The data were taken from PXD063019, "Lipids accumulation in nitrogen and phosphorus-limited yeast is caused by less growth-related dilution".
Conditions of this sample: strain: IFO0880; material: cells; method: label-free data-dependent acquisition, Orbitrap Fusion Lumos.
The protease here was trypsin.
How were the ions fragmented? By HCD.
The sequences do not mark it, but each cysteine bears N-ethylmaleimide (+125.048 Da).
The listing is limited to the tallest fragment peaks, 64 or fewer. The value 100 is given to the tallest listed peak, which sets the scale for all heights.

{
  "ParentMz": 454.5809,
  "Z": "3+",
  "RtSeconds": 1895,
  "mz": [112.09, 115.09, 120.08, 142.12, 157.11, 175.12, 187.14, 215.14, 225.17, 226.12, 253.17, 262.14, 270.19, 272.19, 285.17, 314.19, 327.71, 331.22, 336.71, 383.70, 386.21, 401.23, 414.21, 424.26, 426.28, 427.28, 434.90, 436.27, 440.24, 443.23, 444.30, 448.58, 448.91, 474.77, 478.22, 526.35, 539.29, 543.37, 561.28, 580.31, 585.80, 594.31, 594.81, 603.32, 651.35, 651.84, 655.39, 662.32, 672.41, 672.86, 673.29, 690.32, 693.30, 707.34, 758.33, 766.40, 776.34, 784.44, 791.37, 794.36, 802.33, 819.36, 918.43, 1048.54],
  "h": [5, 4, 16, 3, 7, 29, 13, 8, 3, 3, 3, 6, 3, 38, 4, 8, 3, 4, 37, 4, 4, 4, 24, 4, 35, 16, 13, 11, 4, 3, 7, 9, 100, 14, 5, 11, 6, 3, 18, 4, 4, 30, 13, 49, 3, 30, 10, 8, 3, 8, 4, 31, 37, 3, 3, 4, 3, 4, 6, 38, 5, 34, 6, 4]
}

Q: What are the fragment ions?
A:
- 175.12: y1 +R
- 331.22: y2 +R
- 444.30: y3 +I
- 543.37: y4 +V
- 272.19: y4++
- 672.41: y5 +E
- 336.71: y5++
- 401.23: y6++ +E
- 474.77: y7++ +F
- 539.29: y8++ +E
- 603.32: y9++ +Q
- 285.17: b2 +RQ
- 414.21: b3 +E
- 561.28: b4 +F
- 690.32: b5 +E
- 819.36: b6 +E
- 918.43: b7 +V
- 594.31: b9++ +IR
- 157.11: y1-H2O
- 314.19: y2-NH3
- 427.28: y3-NH3
- 526.35: y4-NH3
- 655.39: y5-NH3
- 327.71: y5-H2O++
- 784.44: y6-NH3
- 594.81: y9-NH3++
- 673.29: b5-NH3
- 802.33: b6-NH3
- 585.80: b9-NH3++
- 386.21: a3
- 662.32: a5
- 791.37: a6
- 448.58: precursor-H2O+++
- 448.91: precursor-NH3+++
- 270.19: int(IR)
- 112.09: immonium R-NH3
- 120.08: immonium F

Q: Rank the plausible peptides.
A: {"RQEFEEVIRR": "99%"}